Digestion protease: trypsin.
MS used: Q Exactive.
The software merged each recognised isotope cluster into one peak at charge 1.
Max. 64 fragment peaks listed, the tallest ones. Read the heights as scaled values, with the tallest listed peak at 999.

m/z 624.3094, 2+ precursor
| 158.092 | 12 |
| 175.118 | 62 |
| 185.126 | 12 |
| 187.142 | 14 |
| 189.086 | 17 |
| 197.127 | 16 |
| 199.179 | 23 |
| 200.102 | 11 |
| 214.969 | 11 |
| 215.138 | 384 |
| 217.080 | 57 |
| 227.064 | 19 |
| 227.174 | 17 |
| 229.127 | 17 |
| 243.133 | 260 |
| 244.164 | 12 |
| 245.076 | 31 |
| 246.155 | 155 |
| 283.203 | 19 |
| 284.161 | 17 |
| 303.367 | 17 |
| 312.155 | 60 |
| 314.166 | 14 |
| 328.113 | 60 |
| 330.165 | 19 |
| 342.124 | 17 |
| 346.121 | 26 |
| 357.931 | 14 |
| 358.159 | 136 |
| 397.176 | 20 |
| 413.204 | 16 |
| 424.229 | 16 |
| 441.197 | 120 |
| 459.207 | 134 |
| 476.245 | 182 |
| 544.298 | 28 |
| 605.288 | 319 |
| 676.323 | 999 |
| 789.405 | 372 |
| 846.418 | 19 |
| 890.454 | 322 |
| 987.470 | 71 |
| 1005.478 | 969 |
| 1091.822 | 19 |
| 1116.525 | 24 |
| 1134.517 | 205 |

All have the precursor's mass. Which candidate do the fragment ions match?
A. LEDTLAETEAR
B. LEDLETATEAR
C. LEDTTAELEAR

LEDTLAETEAR, candidate A.

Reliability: 99%
Labelled peaks: 158.092 is y1-NH3, 175.118 is y1, 185.126 is internal-LA, 189.086 is internal-DT-CO, 215.138 is a2, 217.080 is internal-DT, 227.064 is internal-ED-H2O, 229.127 is y2-NH3, 243.133 is b2, 245.076 is internal-ED, 246.155 is y2, 328.113 is internal-EDT-H2O, 330.165 is a3, 346.121 is internal-EDT, 358.159 is b3, 441.197 is b4-H2O, 459.207 is b4, 476.245 is y4, 605.288 is y5, 676.323 is y6, 789.405 is y7, 890.454 is y8, 987.470 is y9-H2O, 1005.478 is y9, 1134.517 is y10